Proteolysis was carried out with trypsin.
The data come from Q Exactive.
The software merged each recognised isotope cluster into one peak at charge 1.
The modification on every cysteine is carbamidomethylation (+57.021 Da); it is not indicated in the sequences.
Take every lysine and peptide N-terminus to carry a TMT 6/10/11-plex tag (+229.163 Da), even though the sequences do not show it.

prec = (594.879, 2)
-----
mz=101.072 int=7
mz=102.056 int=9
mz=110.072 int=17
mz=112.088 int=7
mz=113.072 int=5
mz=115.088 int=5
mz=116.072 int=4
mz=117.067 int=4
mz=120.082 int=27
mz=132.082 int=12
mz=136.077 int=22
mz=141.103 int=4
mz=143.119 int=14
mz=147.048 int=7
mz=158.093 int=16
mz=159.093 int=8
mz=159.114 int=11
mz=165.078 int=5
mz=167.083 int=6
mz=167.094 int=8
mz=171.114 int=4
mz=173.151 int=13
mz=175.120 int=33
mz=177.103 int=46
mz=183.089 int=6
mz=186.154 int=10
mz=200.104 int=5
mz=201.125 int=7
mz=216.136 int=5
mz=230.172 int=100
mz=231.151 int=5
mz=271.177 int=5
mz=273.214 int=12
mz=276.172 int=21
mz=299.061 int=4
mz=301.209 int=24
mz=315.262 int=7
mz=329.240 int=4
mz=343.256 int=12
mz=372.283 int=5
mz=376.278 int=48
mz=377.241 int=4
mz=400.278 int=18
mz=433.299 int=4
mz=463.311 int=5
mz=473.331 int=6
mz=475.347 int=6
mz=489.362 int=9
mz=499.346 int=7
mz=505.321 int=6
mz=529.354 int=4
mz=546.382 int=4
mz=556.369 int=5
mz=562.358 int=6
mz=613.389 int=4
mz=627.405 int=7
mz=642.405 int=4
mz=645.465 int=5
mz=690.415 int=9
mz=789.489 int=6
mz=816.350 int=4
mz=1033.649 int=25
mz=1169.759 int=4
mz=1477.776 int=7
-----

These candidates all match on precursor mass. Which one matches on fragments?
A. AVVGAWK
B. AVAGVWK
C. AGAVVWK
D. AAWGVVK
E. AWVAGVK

Best fit: A
b and y ion matches: 9 for A, 6 for B, 4 for C, 3 for D and 3 for E.

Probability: 0.99
Peaks accounted for:
159.093: imm W
230.172: intact tag
273.214: a1+
301.209: b1+
372.283: a2+
376.278: y1+
400.278: b2+
499.346: b3+
556.369: b4+
562.358: y2+
627.405: b5+
690.415: y4+
789.489: y5+